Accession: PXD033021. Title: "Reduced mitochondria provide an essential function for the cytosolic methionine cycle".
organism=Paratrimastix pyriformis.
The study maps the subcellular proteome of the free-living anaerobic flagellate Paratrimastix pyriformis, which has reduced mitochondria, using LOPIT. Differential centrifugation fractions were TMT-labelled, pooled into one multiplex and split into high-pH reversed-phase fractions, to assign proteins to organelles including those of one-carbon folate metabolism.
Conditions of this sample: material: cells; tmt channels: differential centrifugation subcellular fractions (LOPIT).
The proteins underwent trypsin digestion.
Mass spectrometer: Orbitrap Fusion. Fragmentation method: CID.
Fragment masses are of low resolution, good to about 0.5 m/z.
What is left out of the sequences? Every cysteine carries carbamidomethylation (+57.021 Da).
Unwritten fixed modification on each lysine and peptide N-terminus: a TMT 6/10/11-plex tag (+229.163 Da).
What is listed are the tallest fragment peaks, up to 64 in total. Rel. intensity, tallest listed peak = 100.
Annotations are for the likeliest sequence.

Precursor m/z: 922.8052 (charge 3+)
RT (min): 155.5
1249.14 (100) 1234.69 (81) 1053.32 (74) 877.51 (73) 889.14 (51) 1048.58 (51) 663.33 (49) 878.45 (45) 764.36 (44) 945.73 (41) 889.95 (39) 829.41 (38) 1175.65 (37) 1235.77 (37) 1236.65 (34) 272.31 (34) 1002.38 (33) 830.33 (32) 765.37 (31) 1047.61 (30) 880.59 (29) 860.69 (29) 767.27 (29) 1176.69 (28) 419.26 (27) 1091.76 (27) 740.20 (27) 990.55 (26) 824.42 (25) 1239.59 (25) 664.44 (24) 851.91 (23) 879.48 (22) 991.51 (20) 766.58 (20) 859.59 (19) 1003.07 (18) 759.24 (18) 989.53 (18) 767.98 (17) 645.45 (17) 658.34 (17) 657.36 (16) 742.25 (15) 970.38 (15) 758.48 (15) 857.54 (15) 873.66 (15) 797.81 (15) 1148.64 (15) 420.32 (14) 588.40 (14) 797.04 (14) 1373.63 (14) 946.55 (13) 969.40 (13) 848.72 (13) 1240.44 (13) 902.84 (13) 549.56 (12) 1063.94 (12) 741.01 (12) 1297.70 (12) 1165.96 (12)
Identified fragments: 1234.69 (b(10)+); 877.51 (y(7)+); 889.14 (b(15)++); 663.33 (y(5)+); 878.45 (y(7)+ 13C); 764.36 (y(6)+); 945.73 (b(16)++); 829.41 (b(6)+); 1175.65 (y(10)+); 1235.77 (b(10)+ 13C); 272.31 (y(2)+); 1002.38 (b(17)++); 1047.61 (y(9)+); 860.69 (b(14)++); 767.27 (y(13)++); 1176.69 (y(10)+ 13C); 419.26 (y(3)+); 740.20 (b(12)++); 990.55 (y(8)+); 664.44 (y(5)+ 13C); 991.51 (y(8)+ 13C); 989.53 (b(7)+); 657.36 (b(4)+ or b(11)-H2O++); 758.48 (b(5)+); 588.40 (y(10)++); 969.40 (y(17)++)
Potential peptides:
1. ADLQTACTGSPFLQGILTDEFPR (almost certain, 99%)
Molecular formula: C119[13C]4H193N30[15N]O39S; Precursor error: +1.5 ppm; Share of listed intensity explained: 50%; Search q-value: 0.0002; Order not shown by the fragments: A1-T5, T8-S10, P11-F12, D19-E20, P22-R23